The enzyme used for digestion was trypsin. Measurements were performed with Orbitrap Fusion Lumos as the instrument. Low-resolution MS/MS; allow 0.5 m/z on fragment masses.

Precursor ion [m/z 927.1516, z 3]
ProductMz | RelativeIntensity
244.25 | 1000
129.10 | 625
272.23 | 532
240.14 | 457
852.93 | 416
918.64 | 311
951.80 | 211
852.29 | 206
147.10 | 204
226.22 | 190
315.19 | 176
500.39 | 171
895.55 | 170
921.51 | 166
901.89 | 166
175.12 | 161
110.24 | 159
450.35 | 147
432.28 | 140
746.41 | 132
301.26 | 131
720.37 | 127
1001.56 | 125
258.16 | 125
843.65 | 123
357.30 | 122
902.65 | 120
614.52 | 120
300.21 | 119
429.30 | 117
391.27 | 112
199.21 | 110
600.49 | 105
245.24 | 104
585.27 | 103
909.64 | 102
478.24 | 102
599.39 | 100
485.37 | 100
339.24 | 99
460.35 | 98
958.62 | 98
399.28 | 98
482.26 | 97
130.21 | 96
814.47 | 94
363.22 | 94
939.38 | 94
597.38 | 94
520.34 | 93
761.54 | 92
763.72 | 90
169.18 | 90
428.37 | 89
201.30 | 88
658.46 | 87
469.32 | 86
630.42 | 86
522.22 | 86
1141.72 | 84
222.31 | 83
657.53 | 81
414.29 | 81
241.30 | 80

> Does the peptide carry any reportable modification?
No modification to report.

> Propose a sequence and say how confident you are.
EKGYTSLVVVPVGHHSVEDFNAGLPK
Probability correct: 0.99
Other candidates: none

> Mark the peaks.
129.10 [y1-H2O], 147.10 [y1], 244.25 [y2], 258.16 [b2], 300.21 [y6^2+], 315.19 [b3], 339.24 [y3-H2O], 357.30 [y3], 414.29 [y4], 478.24 [b4], 485.37 [y5], 599.39 [y6], 657.53 [y12^2+], 746.41 [y7], 852.93 [y16^2+], 895.55 [b17^2+], 901.89 [y17^2+], 951.80 [y18^2+]

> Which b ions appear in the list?
b2, b3, b4 and b17.

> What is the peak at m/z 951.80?
m/z 951.80, ion y18^2+, the last 18 residues (VVPVGHHSVEDFNAGLPK), charge 2+.

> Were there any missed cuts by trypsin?
Yes, 1: after K2.

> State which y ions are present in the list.
y1, y2, y3, y4, y5, y6, y7, y12, y16, y17 and y18.